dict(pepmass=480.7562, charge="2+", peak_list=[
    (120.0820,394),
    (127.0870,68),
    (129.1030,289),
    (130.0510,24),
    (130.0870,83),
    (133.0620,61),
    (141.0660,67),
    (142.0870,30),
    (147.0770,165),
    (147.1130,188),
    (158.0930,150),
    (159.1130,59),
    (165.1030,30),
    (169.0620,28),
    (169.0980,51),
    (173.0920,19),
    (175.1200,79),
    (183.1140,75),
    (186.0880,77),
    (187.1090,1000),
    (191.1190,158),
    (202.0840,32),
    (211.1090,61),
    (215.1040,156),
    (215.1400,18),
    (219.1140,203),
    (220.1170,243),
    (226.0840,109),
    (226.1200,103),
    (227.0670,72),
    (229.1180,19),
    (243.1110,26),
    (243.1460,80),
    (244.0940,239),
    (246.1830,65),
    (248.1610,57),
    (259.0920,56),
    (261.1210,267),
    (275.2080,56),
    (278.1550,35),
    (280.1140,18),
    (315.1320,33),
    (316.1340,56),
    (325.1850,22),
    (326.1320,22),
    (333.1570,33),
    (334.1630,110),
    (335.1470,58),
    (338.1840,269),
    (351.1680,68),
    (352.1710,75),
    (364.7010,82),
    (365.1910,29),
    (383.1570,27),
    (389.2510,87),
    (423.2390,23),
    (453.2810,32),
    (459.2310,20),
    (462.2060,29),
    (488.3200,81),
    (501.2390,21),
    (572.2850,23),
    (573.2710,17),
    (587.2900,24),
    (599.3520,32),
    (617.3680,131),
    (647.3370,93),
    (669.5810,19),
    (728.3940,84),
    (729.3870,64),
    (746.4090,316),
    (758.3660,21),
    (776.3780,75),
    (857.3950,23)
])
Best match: DVEEVNKK
Match confidence: 99%
Formula: C40H69N11O16
Calculated monoisotopic mass: 959.4924 Da
Error: +5.7 ppm
Cleavages seen: 7 of 7
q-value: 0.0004
Ion assignments: 129.1030 (y1-H2O), 130.0870 (y1-NH3), 147.1130 (y1), 187.1090 (a2), 215.1040 (b2), 275.2080 (y2), 326.1320 (b3-H2O), 364.7010 (y6-H2O^2), 365.1910 (y6-NH3^2), 389.2510 (y3), 423.2390 (y7^2), 488.3200 (y4), 599.3520 (y5-H2O), 617.3680 (y5), 728.3940 (y6-H2O), 729.3870 (y6-NH3), 746.4090 (y6)

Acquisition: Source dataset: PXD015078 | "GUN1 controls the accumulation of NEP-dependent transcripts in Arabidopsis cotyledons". The sample comes from Arabidopsis thaliana. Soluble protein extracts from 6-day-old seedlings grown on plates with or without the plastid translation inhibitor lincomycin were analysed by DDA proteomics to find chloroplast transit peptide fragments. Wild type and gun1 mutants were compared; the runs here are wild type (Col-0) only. For digestion, trypsin was used. Measurements were performed with Q Exactive as the instrument.